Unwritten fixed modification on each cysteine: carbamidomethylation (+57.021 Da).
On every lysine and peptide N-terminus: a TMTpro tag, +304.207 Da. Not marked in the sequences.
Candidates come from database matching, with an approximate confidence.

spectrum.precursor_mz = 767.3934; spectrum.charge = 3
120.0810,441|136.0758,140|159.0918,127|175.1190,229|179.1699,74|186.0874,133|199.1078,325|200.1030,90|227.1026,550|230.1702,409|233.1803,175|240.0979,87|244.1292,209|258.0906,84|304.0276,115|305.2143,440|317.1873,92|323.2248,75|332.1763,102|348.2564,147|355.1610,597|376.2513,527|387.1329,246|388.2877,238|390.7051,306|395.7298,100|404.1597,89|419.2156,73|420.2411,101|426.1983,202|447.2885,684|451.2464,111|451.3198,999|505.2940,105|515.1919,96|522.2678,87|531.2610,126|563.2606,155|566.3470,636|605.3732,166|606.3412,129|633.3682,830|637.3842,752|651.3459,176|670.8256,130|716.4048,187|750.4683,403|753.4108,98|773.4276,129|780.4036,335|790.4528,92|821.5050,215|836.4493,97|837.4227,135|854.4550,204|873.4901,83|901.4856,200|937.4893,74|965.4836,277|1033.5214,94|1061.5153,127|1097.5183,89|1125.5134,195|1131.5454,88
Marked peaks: 159.0918: W immonium, 186.0874: GQ internal, 199.1078: PE-CO internal, 200.1030: QA internal, 227.1026: PE internal, 258.0906: CP internal, 305.2143: tag ion, 348.2564: a1, 355.1610: PEQ internal, 376.2513: b1, 387.1329: CPE internal, 426.1983: PEQA internal, 447.2885: b2, 451.3198: y1, 515.1919: QCPE internal, 566.3470: y2, 605.3732: a3, 633.3682: b3, 637.3842: y3, 716.4048: b4-CH4SO, 750.4683: y4, 773.4276: b5-CH4SO, 780.4036: b4, 821.5050: y5, 837.4227: b5, 901.4856: b6-CH4SO, 937.4893: a6, 965.4836: b6, 1061.5153: b7-CH4SO, 1097.5183: a7, 1125.5134: b7
Proposed sequence: AAWM(ox)GQCPEQALADK (99%)
Modifications: oxidation on M4; Theoretical neutral mass: 2299.1586 Da; Precursor error: -0.1 ppm; Backbone bonds with an ion: 12 of 14; Measured neutral mass: 2299.158 Da

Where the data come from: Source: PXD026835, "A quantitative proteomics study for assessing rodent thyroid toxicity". The sample is from Rattus norvegicus. Sample details: strain: Wistar (RjHan:WI), male; material: liver; fraction: 2. Proteolytic enzyme: trypsin. Acquired on Q Exactive HF with HCD.